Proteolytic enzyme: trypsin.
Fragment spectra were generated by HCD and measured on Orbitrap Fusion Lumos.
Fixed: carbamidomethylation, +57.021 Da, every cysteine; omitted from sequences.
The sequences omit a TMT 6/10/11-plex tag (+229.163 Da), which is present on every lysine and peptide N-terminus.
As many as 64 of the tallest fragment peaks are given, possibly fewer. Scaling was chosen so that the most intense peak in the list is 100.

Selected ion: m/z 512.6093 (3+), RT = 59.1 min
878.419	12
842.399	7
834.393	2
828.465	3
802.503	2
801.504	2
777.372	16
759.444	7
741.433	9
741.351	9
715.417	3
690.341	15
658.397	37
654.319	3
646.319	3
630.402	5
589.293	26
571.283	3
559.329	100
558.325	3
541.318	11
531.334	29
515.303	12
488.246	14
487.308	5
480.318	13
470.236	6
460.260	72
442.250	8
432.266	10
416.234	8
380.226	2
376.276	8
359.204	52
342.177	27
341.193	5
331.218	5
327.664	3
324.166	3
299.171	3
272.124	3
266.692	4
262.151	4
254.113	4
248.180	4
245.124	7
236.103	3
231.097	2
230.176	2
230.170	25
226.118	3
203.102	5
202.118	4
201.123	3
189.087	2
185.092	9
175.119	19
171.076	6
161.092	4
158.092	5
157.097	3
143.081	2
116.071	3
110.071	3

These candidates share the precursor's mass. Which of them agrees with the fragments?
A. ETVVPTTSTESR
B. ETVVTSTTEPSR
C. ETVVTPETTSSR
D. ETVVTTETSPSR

B fits best. Matched ions (b and y): 6 for A, 12 for B, 8 for C and 9 for D.

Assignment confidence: confident
Interpreted peaks: internal-PS-CO (157.097); y1-NH3 (158.092); internal-TS-CO (161.092); internal-TS-H2O (171.076); y1 (175.119); internal-PS (185.092); internal-TS (189.087); internal-TV (201.123); internal-TT (203.102); cleaved tag (230.170); internal-TE (231.097); y2-NH3 (245.124); y2 (262.151); a1 (331.218); y3-H2O (341.193); y3-NH3 (342.177); y3 (359.204); a2 (432.266); b2-H2O (442.250); b2 (460.260); y4-H2O (470.236); y4 (488.246); a3 (531.334); b3-H2O (541.318); b3 (559.329); y5-H2O (571.283); y5 (589.293); a4 (630.402); b4 (658.397); y6 (690.341); b5-H2O (741.433); b5 (759.444); y7 (777.372); b6-H2O (828.465); y8 (878.419)